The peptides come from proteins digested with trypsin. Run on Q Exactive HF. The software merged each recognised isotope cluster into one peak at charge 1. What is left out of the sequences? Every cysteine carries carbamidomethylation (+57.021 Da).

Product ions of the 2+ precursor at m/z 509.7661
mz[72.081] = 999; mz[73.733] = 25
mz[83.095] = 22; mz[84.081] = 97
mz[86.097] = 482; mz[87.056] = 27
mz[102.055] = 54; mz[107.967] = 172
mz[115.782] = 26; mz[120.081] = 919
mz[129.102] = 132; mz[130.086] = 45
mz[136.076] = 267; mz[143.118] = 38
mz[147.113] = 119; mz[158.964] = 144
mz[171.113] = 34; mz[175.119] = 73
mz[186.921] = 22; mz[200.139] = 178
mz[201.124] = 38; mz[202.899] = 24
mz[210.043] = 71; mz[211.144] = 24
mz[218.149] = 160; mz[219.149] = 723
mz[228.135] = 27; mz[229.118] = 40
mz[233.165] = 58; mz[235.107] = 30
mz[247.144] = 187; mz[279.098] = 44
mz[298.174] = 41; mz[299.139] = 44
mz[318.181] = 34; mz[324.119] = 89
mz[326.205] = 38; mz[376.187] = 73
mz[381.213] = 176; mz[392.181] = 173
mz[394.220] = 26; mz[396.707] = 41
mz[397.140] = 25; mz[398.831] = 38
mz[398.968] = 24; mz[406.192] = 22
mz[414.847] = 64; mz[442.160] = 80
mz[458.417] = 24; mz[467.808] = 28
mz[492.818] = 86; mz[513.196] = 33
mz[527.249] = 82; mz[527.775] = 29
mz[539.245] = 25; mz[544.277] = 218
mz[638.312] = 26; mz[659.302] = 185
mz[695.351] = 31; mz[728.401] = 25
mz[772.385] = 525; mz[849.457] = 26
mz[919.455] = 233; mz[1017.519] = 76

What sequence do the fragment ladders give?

The precursor m/z of 509.7661 at charge 2+ translates to a neutral mass of 1017.518 Da.

For the y series, read from the C-terminus and start from water plus a proton (19.018):
y1 147.113: +128.095 = K
y2 218.149: +71.036 = A
y3 381.213: +163.064 = Y
y4 544.277: +163.064 = Y
y5 659.302: +115.025 = D
y6 772.385: +113.083 = L/I
y7 919.455: +147.070 = F
From the final y ion to the full peptide (MH+): 99.07 = V

b ladder as read from the N-terminus, with a proton (1.007) as the base:
b2 247.144: +246.137 = a gap (could be F + V, in either order)
b(n) 638.312: +391.168 = an unassigned stretch
Step from the last b ion to MH+ less water: 362.20 = an unassigned stretch

Calculated mass 1017.517 Da; matched peptide VFLDYYAK. The ladders do not distinguish L from I.

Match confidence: very strong
Peak annotations:
* 147.113 = y1 +K
* 218.149 = y2 +A
* 381.213 = y3 +Y
* 544.277 = y4 +Y
* 659.302 = y5 +D
* 772.385 = y6 +L
* 919.455 = y7 +F
* 247.144 = b2 +VF
* 638.312 = b5 +LDY
* 129.102 = y1-H2O
* 130.086 = y1-NH3
* 200.139 = y2-H2O
* 201.124 = y2-NH3
* 527.249 = y4-NH3
* 219.149 = a2
* 229.118 = internal-LD
* 235.107 = internal-YA
* 279.098 = internal-DY
* 376.187 = internal-FLD
* 392.181 = internal-LDY
* 442.160 = internal-DYY
* 513.196 = internal-DYYA
* 539.245 = internal-FLDY
* 72.081 = V immonium
* 84.081 = K-NH3 immonium
* 86.097 = L/I immonium
* 120.081 = F immonium
* 136.076 = Y immonium